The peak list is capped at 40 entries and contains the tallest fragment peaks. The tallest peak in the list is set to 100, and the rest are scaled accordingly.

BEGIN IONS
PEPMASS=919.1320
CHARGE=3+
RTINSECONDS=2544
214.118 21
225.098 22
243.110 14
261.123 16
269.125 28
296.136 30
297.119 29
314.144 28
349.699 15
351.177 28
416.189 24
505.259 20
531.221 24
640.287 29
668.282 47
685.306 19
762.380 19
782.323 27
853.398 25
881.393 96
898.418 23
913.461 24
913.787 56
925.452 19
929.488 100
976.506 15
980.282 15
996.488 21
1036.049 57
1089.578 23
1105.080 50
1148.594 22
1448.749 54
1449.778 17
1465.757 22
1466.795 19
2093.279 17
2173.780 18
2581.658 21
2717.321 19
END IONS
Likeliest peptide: QGGAFSHGGVPSAHPYVLLNYTGNRR - 0.60
Precursor neutral mass: 2754.374 Da
Labelled peaks: 214.118 (int(GGV)) | 225.098 (b(3)-H2O) | 243.110 (b(3)) | 261.123 (int(PY)) | 296.136 (b(4)-H2O) | 297.119 (b(4)-NH3) | 314.144 (b(4)) | 351.177 (int(HGGV)) | 531.221 (b(6)-NH3) | 668.282 (b(7)-NH3) | 685.306 (b(7)) | 782.323 (b(9)-NH3) | 881.393 (b(10)-NH3) | 898.418 (b(10)) | 913.461 (parent-NH3^3) | 913.787 (parent-NH3^3 iso1) | 929.488 (y(16)^2) | 976.506 (y(8)-NH3) | 1036.049 (y(19)^2) | 1089.578 (y(9)-NH3) | 1448.749 (y(12)-NH3)

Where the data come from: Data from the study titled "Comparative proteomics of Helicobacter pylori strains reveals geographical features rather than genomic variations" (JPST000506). Recorded for this sample: organism: Helicobacter pylori. The digesting enzyme was trypsin.